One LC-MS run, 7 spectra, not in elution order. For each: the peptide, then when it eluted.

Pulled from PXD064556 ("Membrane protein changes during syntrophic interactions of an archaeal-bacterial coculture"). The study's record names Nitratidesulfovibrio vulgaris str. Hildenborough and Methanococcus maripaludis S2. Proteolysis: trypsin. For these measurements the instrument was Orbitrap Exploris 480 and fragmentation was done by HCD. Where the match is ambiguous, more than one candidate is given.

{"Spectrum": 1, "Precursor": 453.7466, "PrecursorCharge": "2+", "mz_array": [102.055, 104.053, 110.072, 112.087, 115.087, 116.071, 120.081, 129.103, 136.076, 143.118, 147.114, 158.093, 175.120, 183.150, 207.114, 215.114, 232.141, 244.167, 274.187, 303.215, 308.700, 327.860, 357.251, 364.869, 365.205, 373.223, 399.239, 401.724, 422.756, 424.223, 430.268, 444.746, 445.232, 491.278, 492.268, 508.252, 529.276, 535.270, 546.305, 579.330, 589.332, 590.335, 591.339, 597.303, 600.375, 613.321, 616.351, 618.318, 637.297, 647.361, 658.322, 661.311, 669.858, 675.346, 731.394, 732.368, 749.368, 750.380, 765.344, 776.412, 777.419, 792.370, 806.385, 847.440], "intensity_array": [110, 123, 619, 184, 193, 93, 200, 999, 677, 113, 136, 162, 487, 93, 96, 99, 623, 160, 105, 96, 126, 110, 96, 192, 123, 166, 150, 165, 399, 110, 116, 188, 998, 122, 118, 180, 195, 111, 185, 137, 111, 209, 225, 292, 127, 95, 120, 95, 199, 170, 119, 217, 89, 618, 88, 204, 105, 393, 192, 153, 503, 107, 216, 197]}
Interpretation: RIEFEGR
Confidence: high, 99%
Fragment ions:
| m/z | ion |
|---|---|
| 102.06 | immonium E |
| 112.09 | immonium R-NH3 |
| 120.08 | immonium F |
| 158.09 | y1-NH3 |
| 175.12 | y1 |
| 215.11 | y2-NH3 |
| 232.14 | y2 |
| 399.24 | b3 |
| 445.23 | precursor-NH3++ |
| 508.25 | y4 |
| 529.28 | b4-NH3 |
| 546.31 | b4 |
| 637.30 | y5 |
| 658.32 | b5-NH3 |
| 675.35 | b5 |
| 732.37 | b6 |
| 750.38 | y6 |
tR = 12.7 min

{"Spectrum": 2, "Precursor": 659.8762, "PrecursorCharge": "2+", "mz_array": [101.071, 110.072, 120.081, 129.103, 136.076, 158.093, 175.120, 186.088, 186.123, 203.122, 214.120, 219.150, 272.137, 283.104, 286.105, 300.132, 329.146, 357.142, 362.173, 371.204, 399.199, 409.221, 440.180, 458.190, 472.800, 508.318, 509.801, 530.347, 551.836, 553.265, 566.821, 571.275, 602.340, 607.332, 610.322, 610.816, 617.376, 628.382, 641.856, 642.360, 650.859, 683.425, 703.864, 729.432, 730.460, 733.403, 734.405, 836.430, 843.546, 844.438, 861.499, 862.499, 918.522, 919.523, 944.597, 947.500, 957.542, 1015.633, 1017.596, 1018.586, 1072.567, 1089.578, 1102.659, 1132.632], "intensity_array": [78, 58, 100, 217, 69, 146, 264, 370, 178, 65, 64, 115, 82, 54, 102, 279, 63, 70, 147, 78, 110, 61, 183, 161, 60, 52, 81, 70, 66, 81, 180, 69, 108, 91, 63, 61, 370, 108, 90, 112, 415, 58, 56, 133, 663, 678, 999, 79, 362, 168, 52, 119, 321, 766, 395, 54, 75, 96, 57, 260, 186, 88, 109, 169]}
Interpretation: ESSATILSNLKR
Confidence: high, 99%
Fragment ions:
| m/z | ion |
|---|---|
| 158.09 | y1-NH3 |
| 175.12 | y1 |
| 286.11 | b3-H2O |
| 357.14 | b4-H2O |
| 458.19 | b5-H2O |
| 472.80 | y8++ |
| 508.32 | y9++ |
| 530.35 | y4 |
| 551.84 | y10++ |
| 571.28 | b6-H2O |
| 617.38 | y5 |
| 730.46 | y6 |
| 843.55 | y7 |
| 944.60 | y8 |
| 1015.63 | y9 |
| 1102.66 | y10 |
tR = 21.7 min

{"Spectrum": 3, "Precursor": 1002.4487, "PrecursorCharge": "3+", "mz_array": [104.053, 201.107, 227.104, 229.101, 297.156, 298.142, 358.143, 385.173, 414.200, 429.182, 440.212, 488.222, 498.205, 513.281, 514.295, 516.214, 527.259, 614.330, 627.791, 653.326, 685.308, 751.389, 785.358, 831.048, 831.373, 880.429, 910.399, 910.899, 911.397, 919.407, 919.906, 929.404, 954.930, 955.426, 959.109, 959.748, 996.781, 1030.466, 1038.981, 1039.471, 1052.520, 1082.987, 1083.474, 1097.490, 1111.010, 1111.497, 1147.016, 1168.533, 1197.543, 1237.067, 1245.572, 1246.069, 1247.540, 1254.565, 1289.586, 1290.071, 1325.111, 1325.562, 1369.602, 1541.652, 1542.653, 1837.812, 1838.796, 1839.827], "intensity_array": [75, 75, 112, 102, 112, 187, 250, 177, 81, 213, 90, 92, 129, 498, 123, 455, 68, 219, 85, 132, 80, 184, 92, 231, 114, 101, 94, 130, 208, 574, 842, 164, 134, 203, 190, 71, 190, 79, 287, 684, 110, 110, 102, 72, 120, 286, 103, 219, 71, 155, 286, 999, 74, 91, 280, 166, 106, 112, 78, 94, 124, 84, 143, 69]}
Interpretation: MPEASPTAGSPAAPAQGDDSDTAEHTPSGPR
Confidence: high, 98%
Fragment ions:
| m/z | ion |
|---|---|
| 104.05 | immonium M |
| 201.11 | a2 |
| 227.10 | PE internal |
| 229.10 | b2 |
| 297.16 | PAQ internal |
| 298.14 | PEA internal |
| 358.14 | b3 |
| 385.17 | PEAS internal |
| 414.20 | PTAGS internal |
| 429.18 | b4 |
| 488.22 | a5 |
| 498.21 | b5-H2O |
| 513.28 | y5 |
| 516.21 | b5 |
| 614.33 | y6 |
| 627.79 | y12++ |
| 685.31 | y13++ |
| 751.39 | y7 |
| 785.36 | b8 |
| 880.43 | y8 |
| 910.40 | y18-H2O++ |
| 910.90 | y18-NH3++ |
| 911.40 | b10-H2O |
| 919.41 | y18++ |
| 919.91 | y18++ isotope |
| 929.40 | b10 |
| 954.93 | y19++ |
| 955.43 | y19++ isotope |
| 996.78 | precursor-NH3+++ |
| 1030.47 | y21-NH3++ |
| 1038.98 | y21++ |
| 1052.52 | y10 |
| 1097.49 | b12 |
| 1111.01 | y23++ |
| 1168.53 | b13 |
| 1237.07 | y26-NH3++ |
| 1245.57 | y26++ |
| 1254.57 | y12 |
| 1369.60 | y13 |
| 1541.65 | y15 |
| 1542.65 | y15 isotope |
| 1837.81 | y18 |
| 1838.80 | b20 |
tR = 15.3 min

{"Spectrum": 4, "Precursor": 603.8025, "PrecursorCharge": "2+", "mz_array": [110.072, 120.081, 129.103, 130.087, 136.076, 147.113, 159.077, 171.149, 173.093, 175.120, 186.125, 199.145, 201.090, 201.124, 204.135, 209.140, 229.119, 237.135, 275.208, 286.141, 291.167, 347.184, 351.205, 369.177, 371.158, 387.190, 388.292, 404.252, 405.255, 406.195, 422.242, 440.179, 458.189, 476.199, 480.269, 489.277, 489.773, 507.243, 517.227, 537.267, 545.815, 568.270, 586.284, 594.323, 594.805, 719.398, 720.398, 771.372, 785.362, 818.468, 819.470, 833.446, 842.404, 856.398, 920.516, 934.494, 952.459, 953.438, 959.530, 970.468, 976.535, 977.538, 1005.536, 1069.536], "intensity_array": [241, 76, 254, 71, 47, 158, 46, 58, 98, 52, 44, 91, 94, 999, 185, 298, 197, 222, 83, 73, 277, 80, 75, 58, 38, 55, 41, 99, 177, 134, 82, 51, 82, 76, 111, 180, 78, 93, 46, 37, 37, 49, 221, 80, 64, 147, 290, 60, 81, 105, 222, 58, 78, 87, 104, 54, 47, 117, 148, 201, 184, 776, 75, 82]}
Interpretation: HVQAYADAFGK
Confidence: high, 99%
Fragment ions:
| m/z | ion |
|---|---|
| 110.07 | immonium H |
| 120.08 | immonium F |
| 129.10 | y1-H2O |
| 130.09 | y1-NH3 |
| 136.08 | immonium Y |
| 147.11 | y1 |
| 186.13 | y2-H2O |
| 204.14 | y2 |
| 209.14 | a2 |
| 237.14 | b2 |
| 347.18 | b3-H2O |
| 351.21 | y3 |
| 422.24 | y4 |
| 537.27 | y5 |
| 771.37 | y7 |
| 785.36 | b7 |
| 842.40 | y8 |
| 856.40 | b8 |
| 952.46 | y9-H2O |
| 953.44 | y9-NH3 |
| 970.47 | y9 |
| 1069.54 | y10 |
Probable co-eluting peptide: DIGTVSDEIKK (2+, m/z 602.83): b2 229.12, y2 275.21, b3 286.14, b4 387.19, y3 388.29, y6 719.40, y7 818.47, y9 976.54
tR = 16.2 min

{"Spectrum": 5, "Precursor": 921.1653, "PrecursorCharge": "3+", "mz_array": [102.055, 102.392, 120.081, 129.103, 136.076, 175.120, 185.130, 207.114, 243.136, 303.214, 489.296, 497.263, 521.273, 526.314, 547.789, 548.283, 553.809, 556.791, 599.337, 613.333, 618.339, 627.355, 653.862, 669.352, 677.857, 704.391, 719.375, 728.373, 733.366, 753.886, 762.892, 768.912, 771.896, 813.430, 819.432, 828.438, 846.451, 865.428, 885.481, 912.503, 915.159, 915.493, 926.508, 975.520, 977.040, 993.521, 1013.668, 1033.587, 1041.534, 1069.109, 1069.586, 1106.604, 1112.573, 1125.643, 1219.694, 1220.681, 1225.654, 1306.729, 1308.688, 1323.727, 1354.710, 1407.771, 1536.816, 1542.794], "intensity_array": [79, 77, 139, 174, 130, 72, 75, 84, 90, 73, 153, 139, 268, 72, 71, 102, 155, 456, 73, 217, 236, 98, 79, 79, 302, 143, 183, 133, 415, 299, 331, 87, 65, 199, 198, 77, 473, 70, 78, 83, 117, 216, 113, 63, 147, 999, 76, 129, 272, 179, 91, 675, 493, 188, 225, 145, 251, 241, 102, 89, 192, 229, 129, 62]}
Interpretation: LRQQTGELDALETSLLFLDEWRK
Confidence: high, 99%
Fragment ions:
| m/z | ion |
|---|---|
| 102.06 | immonium E |
| 120.08 | immonium F |
| 129.10 | y1-H2O |
| 185.13 | AL internal |
| 243.14 | EL internal |
| 303.21 | y2 |
| 489.30 | y3 |
| 497.26 | y7++ |
| 521.27 | b9++ |
| 526.31 | b4 |
| 547.79 | b10-H2O++ |
| 548.28 | b10-NH3++ |
| 553.81 | y8++ |
| 556.79 | b10++ |
| 613.33 | b11++ |
| 618.34 | y4 |
| 627.36 | b5 |
| 653.86 | y10++ |
| 677.86 | b12++ |
| 704.39 | y11++ |
| 719.38 | b13-H2O++ |
| 728.37 | b13++ |
| 733.37 | y5 |
| 762.89 | b14-H2O++ |
| 768.91 | y12++ |
| 771.90 | b14++ |
| 813.43 | b7 |
| 819.43 | b15-H2O++ |
| 828.44 | b15++ |
| 846.45 | y6 |
| 915.16 | precursor-H2O+++ |
| 915.49 | precursor-NH3+++ |
| 926.51 | b8 |
| 975.52 | y7-H2O |
| 993.52 | y7 |
| 1041.53 | b9 |
| 1106.60 | y8 |
| 1112.57 | b10 |
| 1219.69 | y9 |
| 1225.65 | b11 |
| 1306.73 | y10 |
| 1354.71 | b12 |
| 1407.77 | y11 |
| 1536.82 | y12 |
| 1542.79 | b14 |
tR = 47.9 min

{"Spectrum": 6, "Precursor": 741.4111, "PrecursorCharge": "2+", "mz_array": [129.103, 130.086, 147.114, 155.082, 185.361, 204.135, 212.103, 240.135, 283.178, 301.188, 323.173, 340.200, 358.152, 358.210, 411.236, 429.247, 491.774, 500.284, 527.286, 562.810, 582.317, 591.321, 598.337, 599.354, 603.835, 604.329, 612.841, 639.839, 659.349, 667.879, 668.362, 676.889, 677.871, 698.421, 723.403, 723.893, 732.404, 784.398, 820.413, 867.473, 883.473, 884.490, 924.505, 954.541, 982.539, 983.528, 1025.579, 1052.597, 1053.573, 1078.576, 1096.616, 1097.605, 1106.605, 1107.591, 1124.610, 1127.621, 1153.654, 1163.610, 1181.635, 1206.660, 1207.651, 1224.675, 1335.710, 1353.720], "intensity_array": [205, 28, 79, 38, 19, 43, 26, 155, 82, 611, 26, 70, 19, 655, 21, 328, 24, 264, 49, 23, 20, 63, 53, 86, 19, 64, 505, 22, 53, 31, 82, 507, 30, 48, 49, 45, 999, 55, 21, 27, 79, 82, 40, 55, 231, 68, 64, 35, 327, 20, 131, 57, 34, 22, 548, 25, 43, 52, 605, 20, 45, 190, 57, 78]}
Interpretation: EKPSRGEVVAAGPGK
Confidence: high, 99%
Fragment ions:
| m/z | ion |
|---|---|
| 129.10 | y1-H2O |
| 130.09 | y1-NH3 |
| 147.11 | y1 |
| 155.08 | GP internal |
| 204.14 | y2 |
| 212.10 | GPG internal |
| 240.14 | b2-H2O |
| 283.18 | y3-H2O |
| 301.19 | y3 |
| 340.20 | y4-H2O |
| 358.21 | y4 |
| 429.25 | y5 |
| 491.77 | b9++ |
| 500.28 | y6 |
| 527.29 | b10++ |
| 562.81 | b11++ |
| 591.32 | b12++ |
| 598.34 | b5 |
| 599.35 | y7 |
| 603.84 | y13-H2O++ |
| 604.33 | y13-NH3++ |
| 612.84 | y13++ |
| 639.84 | b13++ |
| 659.35 | b14-H2O++ |
| 667.88 | y14-H2O++ |
| 668.36 | b14++ |
| 676.89 | y14++ |
| 698.42 | y8 |
| 732.40 | precursor-H2O++ |
| 784.40 | b7 |
| 883.47 | b8 |
| 884.49 | y10 |
| 954.54 | a9 |
| 982.54 | b9 |
| 1025.58 | a10 |
| 1053.57 | b10 |
| 1096.62 | a11 |
| 1106.61 | b11-H2O |
| 1107.59 | b11-NH3 |
| 1124.61 | b11 |
| 1127.62 | y12 |
| 1163.61 | b12-H2O |
| 1181.64 | b12 |
| 1206.66 | y13-H2O |
| 1207.65 | y13-NH3 |
| 1224.68 | y13 |
| 1335.71 | b14 |
tR = 7.5 min

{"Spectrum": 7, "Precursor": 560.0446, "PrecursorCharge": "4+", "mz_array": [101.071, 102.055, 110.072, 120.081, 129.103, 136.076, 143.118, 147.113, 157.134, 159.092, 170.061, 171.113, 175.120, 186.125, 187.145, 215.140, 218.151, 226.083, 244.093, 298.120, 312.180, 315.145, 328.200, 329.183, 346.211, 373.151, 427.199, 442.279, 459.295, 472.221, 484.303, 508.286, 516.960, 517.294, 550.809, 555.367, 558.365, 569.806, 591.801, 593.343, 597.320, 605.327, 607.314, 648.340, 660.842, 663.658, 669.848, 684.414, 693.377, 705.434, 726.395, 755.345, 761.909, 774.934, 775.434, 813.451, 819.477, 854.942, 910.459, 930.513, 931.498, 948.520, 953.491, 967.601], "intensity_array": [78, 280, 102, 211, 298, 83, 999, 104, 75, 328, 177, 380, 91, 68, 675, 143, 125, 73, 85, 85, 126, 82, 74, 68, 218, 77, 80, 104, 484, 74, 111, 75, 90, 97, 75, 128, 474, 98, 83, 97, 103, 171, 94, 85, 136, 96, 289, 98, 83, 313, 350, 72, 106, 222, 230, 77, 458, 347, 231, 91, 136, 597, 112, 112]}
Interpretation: TIWQGEAIEAGKNLEMYRK
Confidence: high, 99%
Fragment ions:
| m/z | ion |
|---|---|
| 101.07 | immonium Q |
| 102.06 | immonium E |
| 129.10 | y1-H2O |
| 136.08 | immonium Y |
| 147.11 | y1 |
| 159.09 | immonium W |
| 187.15 | a2 |
| 215.14 | b2 |
| 569.81 | y9++ |
| 597.32 | y4 |
| 605.33 | y10++ |
| 660.84 | y11-H2O++ |
| 669.85 | y11++ |
| 726.40 | y12++ |
| 761.91 | y13++ |
| 854.94 | y15++ |
| 910.46 | y16-NH3++ |
| 953.49 | y7 |
Probable co-eluting peptide: GIENFVIQAK (2+, m/z 559.82): b2 171.11, y2 218.15, y3 346.21, y4 459.30, y5 558.37, y6 705.43, y7 819.48, y8 948.52
tR = 28.7 min